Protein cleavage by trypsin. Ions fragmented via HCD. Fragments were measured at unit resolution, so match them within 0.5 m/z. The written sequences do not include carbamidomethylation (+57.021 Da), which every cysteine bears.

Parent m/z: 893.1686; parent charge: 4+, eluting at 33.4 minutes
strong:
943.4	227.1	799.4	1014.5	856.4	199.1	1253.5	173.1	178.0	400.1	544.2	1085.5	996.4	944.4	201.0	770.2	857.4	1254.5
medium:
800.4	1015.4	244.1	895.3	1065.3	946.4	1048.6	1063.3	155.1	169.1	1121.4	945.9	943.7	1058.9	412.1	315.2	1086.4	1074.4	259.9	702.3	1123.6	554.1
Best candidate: AEPEPTEGAEGKPEPPKDAEQEPAAASGPSAGGDAPK
Chance of being right: 0.90
Cleavages seen: 13 of 36 | Order not shown by the fragments: A1-E2, P3-E4, P5-E14, P15-E22, P23-A24, S30-A31, G32-D34, P36-K37
Annotation: [(173.1, "a2"), (201.0, "b2"), (227.1, "y2-NH3"), (244.1, "y2"), (315.2, "y3"), (400.1, "y9(2+)"), (412.1, "y4-H2O"), (544.2, "y6"), (702.3, "y8"), (799.4, "y9"), (800.4, "y9 iso1"), (856.4, "y10"), (857.4, "y10 iso1"), (943.4, "y11"), (996.4, "y12-H2O"), (1014.5, "y12"), (1015.4, "y12 iso1"), (1048.6, "y33(3+)"), (1074.4, "y23(2+)"), (1085.5, "y13"), (1086.4, "y13 iso1"), (1253.5, "y15"), (1254.5, "y15 iso1")]